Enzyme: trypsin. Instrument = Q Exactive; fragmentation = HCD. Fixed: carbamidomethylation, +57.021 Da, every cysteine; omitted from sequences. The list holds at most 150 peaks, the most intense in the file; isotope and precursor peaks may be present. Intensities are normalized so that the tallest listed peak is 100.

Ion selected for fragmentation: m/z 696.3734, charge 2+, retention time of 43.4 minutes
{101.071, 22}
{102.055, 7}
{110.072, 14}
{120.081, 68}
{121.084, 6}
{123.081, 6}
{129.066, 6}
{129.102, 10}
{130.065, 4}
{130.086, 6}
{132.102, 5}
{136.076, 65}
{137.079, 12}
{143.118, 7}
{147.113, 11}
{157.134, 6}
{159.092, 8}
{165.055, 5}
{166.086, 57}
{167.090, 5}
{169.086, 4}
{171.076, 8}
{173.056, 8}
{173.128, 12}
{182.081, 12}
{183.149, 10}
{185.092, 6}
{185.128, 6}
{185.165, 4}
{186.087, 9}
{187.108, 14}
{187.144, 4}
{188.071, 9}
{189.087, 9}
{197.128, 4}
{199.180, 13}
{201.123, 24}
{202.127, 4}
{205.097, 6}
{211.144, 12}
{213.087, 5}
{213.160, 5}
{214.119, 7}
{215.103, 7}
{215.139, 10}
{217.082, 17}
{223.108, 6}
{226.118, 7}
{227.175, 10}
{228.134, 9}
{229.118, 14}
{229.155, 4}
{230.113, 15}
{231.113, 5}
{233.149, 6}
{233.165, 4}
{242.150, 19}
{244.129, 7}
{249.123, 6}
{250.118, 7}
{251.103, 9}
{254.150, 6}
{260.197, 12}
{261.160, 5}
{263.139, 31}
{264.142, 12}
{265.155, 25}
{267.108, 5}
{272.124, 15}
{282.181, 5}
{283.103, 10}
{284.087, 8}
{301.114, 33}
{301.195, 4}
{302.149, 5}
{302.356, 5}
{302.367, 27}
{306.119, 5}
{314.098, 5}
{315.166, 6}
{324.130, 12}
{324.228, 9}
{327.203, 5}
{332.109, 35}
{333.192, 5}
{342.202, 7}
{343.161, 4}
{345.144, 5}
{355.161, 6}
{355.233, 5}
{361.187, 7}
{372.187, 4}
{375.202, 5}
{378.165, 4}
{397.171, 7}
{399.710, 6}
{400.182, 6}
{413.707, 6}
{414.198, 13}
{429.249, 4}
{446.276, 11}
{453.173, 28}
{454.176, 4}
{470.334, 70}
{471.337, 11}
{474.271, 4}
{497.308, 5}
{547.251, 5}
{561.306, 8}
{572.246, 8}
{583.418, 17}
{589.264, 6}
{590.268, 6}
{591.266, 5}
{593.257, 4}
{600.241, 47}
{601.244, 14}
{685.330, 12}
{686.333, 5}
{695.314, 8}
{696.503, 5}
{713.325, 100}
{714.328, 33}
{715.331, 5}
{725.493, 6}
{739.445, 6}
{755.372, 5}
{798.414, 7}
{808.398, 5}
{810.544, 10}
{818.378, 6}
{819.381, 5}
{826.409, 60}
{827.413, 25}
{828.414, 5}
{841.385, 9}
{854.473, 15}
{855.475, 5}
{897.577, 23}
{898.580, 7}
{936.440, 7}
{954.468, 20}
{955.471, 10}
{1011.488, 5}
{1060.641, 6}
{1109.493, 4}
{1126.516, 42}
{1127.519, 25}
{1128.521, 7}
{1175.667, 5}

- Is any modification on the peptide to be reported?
  No, none.

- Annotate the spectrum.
  y4 at 470.334, imm Y at 136.076, b3 at 332.109, y8 at 897.577, b2 at 217.082, y5 at 583.418, imm Y 13C at 137.079, y2 at 260.197, y4 13C at 471.337, y1 at 147.113, y7 at 810.544, y1-18 at 129.102, a2 at 189.087, y8 13C at 898.580, y9 at 1060.641, y1-17 at 130.086, b3-18 at 314.098, y10 at 1175.667

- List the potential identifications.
  TDDYSNIIPLLK
ID confidence: 99%
Also possible: none

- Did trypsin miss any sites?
  None present.

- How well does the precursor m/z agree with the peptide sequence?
  The calculated m/z equals 696.3745; accordingly, the error equals -1.5 ppm.

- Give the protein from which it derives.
  Spermidine synthase (JBJ86_09185, A0AAN5PH18), residues 703 to 714 (shared; other genes: 5).

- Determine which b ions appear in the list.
  b2 and b3.